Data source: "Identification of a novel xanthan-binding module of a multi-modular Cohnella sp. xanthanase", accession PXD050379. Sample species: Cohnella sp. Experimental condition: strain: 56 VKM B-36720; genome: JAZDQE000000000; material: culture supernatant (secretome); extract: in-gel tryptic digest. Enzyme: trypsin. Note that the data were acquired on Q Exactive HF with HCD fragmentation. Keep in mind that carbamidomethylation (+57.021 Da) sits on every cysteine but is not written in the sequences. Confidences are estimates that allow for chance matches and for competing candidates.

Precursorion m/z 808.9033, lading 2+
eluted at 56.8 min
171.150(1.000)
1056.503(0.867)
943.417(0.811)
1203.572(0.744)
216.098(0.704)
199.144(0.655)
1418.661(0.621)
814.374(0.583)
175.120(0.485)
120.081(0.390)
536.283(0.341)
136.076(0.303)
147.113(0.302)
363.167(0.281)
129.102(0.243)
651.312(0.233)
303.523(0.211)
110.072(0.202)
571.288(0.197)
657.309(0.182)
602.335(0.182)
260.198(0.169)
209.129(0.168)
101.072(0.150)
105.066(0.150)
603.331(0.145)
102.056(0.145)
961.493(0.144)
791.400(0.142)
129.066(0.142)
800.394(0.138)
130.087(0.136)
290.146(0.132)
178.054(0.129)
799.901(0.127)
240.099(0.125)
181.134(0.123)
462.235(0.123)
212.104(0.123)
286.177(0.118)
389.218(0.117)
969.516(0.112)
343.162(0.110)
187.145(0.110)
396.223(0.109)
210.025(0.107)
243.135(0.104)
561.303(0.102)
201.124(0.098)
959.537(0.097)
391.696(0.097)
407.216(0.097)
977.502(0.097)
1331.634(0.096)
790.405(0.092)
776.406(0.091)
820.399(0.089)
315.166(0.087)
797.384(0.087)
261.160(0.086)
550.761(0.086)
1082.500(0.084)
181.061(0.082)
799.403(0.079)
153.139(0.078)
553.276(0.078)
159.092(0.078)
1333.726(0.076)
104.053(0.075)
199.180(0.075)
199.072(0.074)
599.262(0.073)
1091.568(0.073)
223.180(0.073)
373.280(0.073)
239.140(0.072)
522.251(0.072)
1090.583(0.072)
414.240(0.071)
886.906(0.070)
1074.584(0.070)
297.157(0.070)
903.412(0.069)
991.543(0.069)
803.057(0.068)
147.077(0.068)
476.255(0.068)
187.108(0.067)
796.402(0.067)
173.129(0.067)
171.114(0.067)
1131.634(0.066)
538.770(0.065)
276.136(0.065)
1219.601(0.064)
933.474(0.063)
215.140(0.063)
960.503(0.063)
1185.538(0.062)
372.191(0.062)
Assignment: VVSQFLEYDFVDR
P(correct): 99%
Elemental formula: C75H109N17O23 | Calculated mass: 1615.7882 Da | Error: +2.4 ppm | Matched intensity: 61% | Backbone bonds with an ion: 11 of 12 | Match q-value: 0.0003 | Measured neutral mass: 1615.792 Da | Stretches of unproven order: none
Labelled peaks:
175.120 y1
290.146 y2
389.218 y3
536.283 y4
651.312 y5
814.374 y6
943.417 y7
1056.503 y8
1203.572 y9
1331.634 y10
1418.661 y11
199.144 b2
286.177 b3
414.240 b4
561.303 b5
372.191 y3-NH3
657.309 y10-H2O++
181.134 b2-H2O
396.223 b4-H2O
171.150 a2
799.901 p-H2O++
800.394 p-NH3++
187.108 int. VS
215.140 int. LE-CO
216.098 int. SQ
243.135 int. LE
261.160 int. FL
276.136 int. QF
297.157 int. VSQ-H2O
315.166 int. VSQ
363.167 int. SQF
462.235 int. VSQF
101.072 immonium Q
102.056 immonium E
120.081 immonium F
136.076 immonium Y